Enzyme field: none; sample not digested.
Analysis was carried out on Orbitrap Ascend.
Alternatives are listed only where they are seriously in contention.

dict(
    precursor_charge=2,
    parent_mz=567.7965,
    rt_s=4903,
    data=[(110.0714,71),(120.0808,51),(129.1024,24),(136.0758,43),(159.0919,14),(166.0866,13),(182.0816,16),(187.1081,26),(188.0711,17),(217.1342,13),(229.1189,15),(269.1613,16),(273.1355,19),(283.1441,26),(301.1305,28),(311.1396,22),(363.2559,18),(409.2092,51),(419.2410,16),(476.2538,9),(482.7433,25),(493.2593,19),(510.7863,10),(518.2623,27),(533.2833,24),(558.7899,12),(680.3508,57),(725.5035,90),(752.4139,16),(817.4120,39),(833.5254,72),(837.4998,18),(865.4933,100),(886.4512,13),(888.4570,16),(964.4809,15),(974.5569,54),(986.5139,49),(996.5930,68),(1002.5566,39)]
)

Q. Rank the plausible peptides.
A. VAFHFNPRF
How sure: 0.99

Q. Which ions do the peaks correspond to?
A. imm. H 110.0714; imm. F 120.0808; y1 166.0866; y6^2 409.2092; y3 419.2410; b8-H2O^2 476.2538; y7^2 482.7433; y8^2 518.2623; y4 533.2833; precursor-H2O^2 558.7899; y5 680.3508; y6 817.4120; y7 964.4809

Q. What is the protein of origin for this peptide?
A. Galectin-3 (LGALS3, P17931), residues 155 to 163; the same sequence is also encoded elsewhere (other genes: 2).